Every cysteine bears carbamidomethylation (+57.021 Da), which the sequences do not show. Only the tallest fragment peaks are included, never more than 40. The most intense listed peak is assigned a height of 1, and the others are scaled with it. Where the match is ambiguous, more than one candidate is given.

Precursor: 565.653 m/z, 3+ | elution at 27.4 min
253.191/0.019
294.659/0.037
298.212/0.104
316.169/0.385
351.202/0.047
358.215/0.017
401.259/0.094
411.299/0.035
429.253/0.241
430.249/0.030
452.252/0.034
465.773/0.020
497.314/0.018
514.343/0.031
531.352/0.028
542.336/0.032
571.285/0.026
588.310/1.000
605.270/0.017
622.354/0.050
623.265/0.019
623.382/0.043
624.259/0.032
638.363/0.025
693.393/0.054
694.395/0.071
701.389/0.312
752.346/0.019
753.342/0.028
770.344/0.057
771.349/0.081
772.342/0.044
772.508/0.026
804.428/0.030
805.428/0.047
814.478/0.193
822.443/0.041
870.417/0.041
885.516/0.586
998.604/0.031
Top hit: TNVGHLEATAGLTGILK
Certainty: 60%
Not ruled out: anything else (40%)
Explained peaks: 531.35 y5, 772.51 y8

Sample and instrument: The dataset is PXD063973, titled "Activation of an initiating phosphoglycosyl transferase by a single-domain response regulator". The sample is from Myxococcus xanthus DK 1622. The sample: strain: DK1622 background; material: cells. The digest was prepared with trypsin. Instrument = Orbitrap Exploris 480; fragmentation = HCD.